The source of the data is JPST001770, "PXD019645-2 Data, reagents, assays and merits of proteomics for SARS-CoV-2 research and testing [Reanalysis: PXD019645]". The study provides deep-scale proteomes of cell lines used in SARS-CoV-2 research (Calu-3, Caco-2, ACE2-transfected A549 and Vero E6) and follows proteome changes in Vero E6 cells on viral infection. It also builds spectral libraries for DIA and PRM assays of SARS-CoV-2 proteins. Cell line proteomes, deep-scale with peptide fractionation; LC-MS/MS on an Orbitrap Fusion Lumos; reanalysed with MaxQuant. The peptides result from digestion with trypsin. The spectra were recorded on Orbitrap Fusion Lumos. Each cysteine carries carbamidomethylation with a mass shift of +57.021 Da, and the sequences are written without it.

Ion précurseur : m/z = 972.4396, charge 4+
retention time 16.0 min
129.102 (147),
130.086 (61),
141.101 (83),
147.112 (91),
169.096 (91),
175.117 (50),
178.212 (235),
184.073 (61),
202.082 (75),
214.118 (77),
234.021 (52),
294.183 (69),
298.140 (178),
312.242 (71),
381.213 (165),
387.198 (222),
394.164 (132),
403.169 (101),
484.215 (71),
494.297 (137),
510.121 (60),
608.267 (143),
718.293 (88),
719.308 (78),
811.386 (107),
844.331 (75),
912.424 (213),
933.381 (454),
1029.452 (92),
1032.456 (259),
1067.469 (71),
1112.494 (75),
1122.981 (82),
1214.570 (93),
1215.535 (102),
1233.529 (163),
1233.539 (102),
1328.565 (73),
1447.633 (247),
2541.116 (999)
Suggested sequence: KEDSGSNSQVNSLPAEWCEALHSFTAETSDDLSFK - highly likely
Explained intensity: 78%; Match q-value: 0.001; Neutral mass: 3885.729 Da
Fragment assignments:
2541.116,y22
933.381,b9
1032.456,b10
1447.633,y13
912.424,y8
298.140,int(PAE)
381.213,y3
129.102,y1-H2O
608.267,b12-H2O++
494.297,y4
394.164,b8-H2O++
811.386,y7
1215.535,b12-H2O
1233.539,b12
403.169,b8++
1029.452,y18++
147.112,y1
169.096,int(PA)
718.293,b7
141.101,int(PA-CO)
214.118,int(VN)
202.082,int(SN)
1112.494,y10
1328.565,b24-H2O++
484.215,int(PAEW)
294.183,y2
130.086,y1-NH3
184.073,int(SN-H2O)